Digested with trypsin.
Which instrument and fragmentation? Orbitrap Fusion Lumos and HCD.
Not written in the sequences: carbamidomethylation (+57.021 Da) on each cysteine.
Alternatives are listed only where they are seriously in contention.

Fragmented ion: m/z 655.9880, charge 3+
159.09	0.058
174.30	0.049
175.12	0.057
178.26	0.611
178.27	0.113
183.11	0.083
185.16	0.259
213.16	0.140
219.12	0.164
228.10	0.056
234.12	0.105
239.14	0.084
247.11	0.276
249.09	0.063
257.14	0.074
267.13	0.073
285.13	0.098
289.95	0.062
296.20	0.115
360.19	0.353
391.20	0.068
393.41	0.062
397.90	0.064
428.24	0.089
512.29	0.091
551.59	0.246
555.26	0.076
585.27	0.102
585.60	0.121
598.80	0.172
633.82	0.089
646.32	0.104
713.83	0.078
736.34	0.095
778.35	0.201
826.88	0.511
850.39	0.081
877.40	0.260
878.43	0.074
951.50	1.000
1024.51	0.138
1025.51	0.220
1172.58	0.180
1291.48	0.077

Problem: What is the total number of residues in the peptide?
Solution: Number of residues: 17.

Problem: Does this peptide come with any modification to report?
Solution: No, none.

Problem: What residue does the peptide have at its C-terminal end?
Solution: Arginine, symbol R.

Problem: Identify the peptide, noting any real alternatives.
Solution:
* LVTPEDDEPDELRPGQR (confident)

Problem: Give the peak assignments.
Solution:
175.12 y1
185.16 a2
213.16 b2
296.20 b3-H2O
360.19 y3
428.24 y7 2+
551.59 y14 3+
585.27 y15 3+
585.60 y15 3+ 13C
598.80 y10 2+
713.83 y12 2+
778.35 y13 2+
826.88 y14 2+
877.40 y15 2+